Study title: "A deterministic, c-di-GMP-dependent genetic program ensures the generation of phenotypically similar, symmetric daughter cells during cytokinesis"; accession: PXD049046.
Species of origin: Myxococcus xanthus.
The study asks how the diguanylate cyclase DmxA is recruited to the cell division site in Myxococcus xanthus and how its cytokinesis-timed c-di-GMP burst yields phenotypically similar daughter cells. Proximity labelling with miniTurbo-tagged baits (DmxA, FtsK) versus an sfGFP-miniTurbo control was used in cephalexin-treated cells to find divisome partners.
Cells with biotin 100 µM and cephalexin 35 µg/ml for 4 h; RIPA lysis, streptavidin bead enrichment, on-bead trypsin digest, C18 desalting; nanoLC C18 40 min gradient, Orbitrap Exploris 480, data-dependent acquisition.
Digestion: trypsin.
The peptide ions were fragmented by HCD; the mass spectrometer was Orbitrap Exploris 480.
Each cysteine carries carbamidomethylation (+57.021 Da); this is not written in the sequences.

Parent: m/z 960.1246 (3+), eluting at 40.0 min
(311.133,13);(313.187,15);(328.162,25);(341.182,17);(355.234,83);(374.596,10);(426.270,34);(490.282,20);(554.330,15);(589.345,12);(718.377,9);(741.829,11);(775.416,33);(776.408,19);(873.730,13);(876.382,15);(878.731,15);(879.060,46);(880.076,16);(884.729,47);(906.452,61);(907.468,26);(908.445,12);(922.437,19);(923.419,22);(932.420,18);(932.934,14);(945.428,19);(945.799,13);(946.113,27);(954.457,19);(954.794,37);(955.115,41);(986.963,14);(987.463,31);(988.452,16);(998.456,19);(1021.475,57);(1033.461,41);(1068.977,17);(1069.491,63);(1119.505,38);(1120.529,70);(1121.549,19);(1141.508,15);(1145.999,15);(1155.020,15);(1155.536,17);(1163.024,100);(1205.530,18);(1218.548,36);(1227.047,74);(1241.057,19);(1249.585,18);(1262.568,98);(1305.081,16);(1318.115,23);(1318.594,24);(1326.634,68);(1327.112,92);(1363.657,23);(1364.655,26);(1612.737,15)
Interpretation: unidentified
Neutral mass: 2877.352 Da